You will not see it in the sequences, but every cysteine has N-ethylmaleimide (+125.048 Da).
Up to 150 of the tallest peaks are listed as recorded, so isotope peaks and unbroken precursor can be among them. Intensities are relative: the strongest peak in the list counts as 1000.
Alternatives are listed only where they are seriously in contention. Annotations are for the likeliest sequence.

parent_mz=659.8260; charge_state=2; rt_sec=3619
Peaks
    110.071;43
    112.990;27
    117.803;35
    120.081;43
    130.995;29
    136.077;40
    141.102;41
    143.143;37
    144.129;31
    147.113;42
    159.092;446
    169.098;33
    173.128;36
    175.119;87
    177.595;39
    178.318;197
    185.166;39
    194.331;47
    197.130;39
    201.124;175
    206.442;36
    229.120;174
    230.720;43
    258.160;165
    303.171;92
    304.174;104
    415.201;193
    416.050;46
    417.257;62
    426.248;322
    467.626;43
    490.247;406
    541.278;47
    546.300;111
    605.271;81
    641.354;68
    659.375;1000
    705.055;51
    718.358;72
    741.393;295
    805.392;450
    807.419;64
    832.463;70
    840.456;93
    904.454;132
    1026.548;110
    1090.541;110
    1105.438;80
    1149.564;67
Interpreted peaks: 175.119 -> y1 +R; 490.247 -> y4 +PAM(ox); 605.271 -> y5 +D; 718.358 -> y6 +I; 805.392 -> y7 +S; 904.454 -> y8 +V; 1090.541 -> y9 +W; 229.120 -> b2 +VE; 415.201 -> b3 +W; 426.248 -> y4-CH4SO; 541.278 -> y5-CH4SO; 741.393 -> y7-CH4SO; 1026.548 -> y9-CH4SO; 201.124 -> a2; 141.102 -> int(PA-CO); 169.098 -> int(PA); 159.092 -> imm(W)
Top hit: VEWVSIDPAM(ox)R, 0.99
Modified residues: oxidation on M10 | Monoisotopic mass: 1317.6387 Da | Intensity explained: 52% | Cleavages seen: 7 of 10 | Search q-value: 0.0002 | Precursor neutral mass: 1317.637 Da | Order not shown by the fragments: V1-E2, P8-M10

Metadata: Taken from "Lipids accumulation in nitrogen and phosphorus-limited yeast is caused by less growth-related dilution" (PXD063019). Species in the dataset: Yarrowia lipolytica and Rhodotorula toruloides. Recorded for this sample: strain: IFO0880; material: cells; method: label-free data-dependent acquisition, Orbitrap Fusion Lumos. Protein cleavage by trypsin. MS/MS fragmentation: HCD.